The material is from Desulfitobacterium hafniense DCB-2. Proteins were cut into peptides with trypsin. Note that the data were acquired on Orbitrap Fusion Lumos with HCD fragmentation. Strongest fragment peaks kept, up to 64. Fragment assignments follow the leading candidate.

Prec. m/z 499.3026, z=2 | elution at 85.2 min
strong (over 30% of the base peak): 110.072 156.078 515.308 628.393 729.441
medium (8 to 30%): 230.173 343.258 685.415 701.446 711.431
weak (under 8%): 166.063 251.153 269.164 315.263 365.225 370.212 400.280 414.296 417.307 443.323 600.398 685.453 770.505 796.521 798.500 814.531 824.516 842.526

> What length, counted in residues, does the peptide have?
Number of residues: 7.

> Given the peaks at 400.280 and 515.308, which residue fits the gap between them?
A residue mass of 115.027, that of aspartate (D), matches the observed gap of 115.028.

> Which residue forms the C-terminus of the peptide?
Histidine, i.e. H.

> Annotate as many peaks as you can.
y1 +H: 156.078
y2 +I: 269.164
y3 +T: 370.212
b1 +[+229.1629]-L: 343.258
b2 +G: 400.280
b3 +D: 515.308
b4 +L: 628.393
b5 +T: 729.441
b6 +I: 842.526
y2-H2O: 251.153
b5-H2O: 711.431
b6-H2O: 824.516
a1: 315.263
a4: 600.398
a5: 701.446
a6: 814.531
immonium H: 110.072
cleaved tag: 230.173

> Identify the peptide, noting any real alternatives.
[+229.1629]-LGDLTIH
Probability: 0.99

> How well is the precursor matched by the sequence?
Compared with the calculated m/z (499.2976), the error amounts to +10.0 ppm.

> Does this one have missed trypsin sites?
There are none.